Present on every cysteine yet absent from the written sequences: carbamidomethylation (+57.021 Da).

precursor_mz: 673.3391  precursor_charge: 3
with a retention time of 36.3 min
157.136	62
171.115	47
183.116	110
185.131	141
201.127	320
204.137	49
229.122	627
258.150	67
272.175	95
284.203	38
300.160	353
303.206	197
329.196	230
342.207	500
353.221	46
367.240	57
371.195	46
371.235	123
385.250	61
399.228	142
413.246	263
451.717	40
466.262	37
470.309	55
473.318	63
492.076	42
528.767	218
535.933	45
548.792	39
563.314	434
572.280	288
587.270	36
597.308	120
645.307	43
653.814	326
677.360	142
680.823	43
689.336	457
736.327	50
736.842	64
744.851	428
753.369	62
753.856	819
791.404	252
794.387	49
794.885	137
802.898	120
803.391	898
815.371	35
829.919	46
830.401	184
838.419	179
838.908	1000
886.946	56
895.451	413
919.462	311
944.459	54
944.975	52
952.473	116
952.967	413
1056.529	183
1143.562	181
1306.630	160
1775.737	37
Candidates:
#1 LDLAVQ(deam)AYSHQNNPHGPR (0.99)
Chemical formula: C87H132N28O28; Precursor error: +9.3 ppm; Share of listed intensity explained: 86%; Backbone bonds with an ion: 16 of 17; Source protein: Gap junction gamma-1 protein (GJC1, P36383); Protein positions: 349-366; Protein's organism: Homo sapiens; Measured neutral mass: 2016.995 Da; Order not shown by the fragments: P17-R18
Assigned peaks: 157.136: LA-CO internal, 171.115: AV internal, 185.131: LA internal, 201.127: a2, 229.122: b2, 272.175: y2, 284.203: LAV internal, 300.160: DLA internal, 329.196: y3, 342.207: b3, 371.195: AVQ(deam)A internal, 385.250: a4, 399.228: DLAV internal, 413.246: b4, 451.717: y8-NH3++, 466.262: y4, 528.767: y9++, 563.314: y5, 572.280: y10++, 597.308: y16+++, 645.307: y11-NH3++, 653.814: y11++, 677.360: y6, 680.823: y12-NH3++, 689.336: y12++, 744.851: y13-H2O++, 753.856: y13++, 791.404: y7, 794.387: y14-H2O++, 794.885: y14-NH3++, 803.391: y14++, 830.401: y15-NH3++, 838.908: y15++, 886.946: y16-NH3++, 895.451: y16++, 919.462: y8, 944.459: y17-NH3++, 952.967: y17++, 1056.529: y9, 1143.562: y10, 1306.630: y11

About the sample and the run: Taxonomy: Homo sapiens. Enzymatic digestion was performed using trypsin. The peptide ions were fragmented by HCD.